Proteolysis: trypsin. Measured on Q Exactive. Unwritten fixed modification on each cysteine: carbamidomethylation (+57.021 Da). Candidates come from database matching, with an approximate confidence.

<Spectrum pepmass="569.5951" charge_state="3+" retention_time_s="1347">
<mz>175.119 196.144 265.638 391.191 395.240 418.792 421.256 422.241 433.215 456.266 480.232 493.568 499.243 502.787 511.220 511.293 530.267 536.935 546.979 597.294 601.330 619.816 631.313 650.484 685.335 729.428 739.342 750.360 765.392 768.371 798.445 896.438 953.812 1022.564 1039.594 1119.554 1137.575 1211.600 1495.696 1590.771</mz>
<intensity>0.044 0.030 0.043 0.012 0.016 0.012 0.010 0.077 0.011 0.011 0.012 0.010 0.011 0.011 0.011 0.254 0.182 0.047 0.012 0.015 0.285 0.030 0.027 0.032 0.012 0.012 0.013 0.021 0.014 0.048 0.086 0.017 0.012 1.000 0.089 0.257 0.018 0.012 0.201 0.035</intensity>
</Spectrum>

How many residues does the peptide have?
16 residues.

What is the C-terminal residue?
Arginine (R)

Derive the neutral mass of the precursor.
1705.763 Da, where the mass equals 3 times (m/z − 1.00728).

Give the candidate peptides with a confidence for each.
{"IGS[Phospho]MDNIKHTPGGGSR": "99%"}

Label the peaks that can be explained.
175.119 is y1, 265.638 is y6++, 433.215 is y5, 530.267 is y6, 536.935 is prec-H3PO4+++, 619.816 is y12++, 631.313 is y7, 685.335 is y13++, 750.360 is y8-H2O, 768.371 is y8, 1495.696 is y15-H3PO4